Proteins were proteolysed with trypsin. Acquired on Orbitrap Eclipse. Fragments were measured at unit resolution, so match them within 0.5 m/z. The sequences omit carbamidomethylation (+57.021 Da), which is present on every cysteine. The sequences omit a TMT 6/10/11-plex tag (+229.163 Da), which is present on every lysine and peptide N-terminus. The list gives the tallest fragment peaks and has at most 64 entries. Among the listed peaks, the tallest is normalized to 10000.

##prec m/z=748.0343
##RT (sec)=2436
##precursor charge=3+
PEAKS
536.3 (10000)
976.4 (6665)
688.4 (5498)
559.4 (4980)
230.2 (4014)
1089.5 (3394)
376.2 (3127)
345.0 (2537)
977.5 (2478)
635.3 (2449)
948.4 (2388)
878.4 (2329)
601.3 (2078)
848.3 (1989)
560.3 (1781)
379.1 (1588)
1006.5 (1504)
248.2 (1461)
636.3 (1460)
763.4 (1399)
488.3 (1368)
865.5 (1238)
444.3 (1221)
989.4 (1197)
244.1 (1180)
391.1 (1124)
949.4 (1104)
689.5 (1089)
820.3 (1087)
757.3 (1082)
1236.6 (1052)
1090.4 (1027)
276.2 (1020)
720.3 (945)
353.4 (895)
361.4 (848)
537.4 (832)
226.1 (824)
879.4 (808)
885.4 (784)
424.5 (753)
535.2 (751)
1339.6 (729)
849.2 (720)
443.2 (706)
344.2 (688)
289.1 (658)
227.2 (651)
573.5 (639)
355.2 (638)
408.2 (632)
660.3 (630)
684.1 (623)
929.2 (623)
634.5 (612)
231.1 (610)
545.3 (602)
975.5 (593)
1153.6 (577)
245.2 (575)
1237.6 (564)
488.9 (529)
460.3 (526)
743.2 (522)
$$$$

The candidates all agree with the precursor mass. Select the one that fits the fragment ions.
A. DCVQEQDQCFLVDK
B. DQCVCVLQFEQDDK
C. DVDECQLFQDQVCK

Answer: C, DVDECQLFQDQVCK. How many b and y ions match? 5 for A, 4 for B and 16 for C.

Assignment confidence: 0.99
Ions assigned: y2 (536.3), b6 (976.4), b4 (688.4), b3 (559.4), b7 (1089.5), y1 (376.2), b1 or b4^2 (345.0), b6 M+1 (977.5), y3 (635.3), a6 (948.4), y5 (878.4), b5 (848.3), b3 M+1 (560.3), y6 (1006.5), y4 (763.4), b2 (444.3), y6-NH3 (989.4), b4 M+1 (689.5), a5 (820.3), b8 (1236.6), b7 M+1 (1090.4), y2 M+1 (537.4), y5 M+1 (879.4), b5 M+1 (849.2), a4 (660.3), b7^2 (545.3), y7 (1153.6), b8 M+1 (1237.6)